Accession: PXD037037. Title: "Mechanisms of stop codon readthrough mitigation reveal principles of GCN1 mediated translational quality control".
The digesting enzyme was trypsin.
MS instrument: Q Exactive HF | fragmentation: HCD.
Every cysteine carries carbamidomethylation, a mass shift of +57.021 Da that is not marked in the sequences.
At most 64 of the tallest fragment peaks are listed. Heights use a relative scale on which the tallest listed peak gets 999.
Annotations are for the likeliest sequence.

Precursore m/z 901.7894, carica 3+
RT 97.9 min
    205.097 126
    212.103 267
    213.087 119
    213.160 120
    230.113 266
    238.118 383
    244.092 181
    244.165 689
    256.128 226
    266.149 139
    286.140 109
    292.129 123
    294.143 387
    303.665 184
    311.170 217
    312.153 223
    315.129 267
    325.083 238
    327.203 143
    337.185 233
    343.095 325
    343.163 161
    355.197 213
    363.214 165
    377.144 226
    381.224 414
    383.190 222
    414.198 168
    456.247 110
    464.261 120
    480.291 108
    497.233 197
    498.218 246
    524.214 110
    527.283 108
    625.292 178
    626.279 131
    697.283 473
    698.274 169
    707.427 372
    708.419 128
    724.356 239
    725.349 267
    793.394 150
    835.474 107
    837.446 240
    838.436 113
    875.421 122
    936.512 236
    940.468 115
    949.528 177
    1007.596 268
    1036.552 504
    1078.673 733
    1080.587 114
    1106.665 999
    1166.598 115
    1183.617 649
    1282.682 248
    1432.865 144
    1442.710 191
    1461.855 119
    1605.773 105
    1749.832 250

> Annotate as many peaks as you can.
y2 = 244.165, y3 = 381.224, y4 = 480.291, y7 = 707.427, y8 = 835.474, y9 = 949.528, y10 = 1036.552, y11 = 1183.617, y12 = 1282.682, y13 = 1442.710, y14 = 1605.773, y16 = 1749.832, y16^2 = 875.421, b2 = 230.113, y3-18 = 363.214, y11-17 = 1166.598, b2-18 = 212.103, b2-17 = 213.087, b3-18 = 311.170, b3-17 = 312.153, b4-17 = 383.190, b5-18 = 497.233, b5-17 = 498.218, b6-18 = 625.292, b6-17 = 626.279, b7-18 = 724.356, b7-17 = 725.349, b8-18 = 837.446, b8-17 = 838.436, b9-18 = 936.512, internal VL = 213.160, internal DQ = 244.092, internal VAD = 286.140, internal ADQ = 315.129, internal GGLV = 327.203, internal DQV = 343.163, internal VADQ = 414.198, internal DQVL = 456.247

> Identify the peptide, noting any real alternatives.
QTVADQVLVGSYCVFSNQGGLVHPK, 99%

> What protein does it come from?
Eukaryotic translation initiation factor 6 (EIF6, P56537, Homo sapiens), residues 140 to 164.

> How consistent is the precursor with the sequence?
The calculated m/z equals 901.7902; accordingly, the error equals -0.8 ppm.

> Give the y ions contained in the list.
y2, y3, y4, y7, y8, y9, y10, y11, y12, y13, y14 and y16.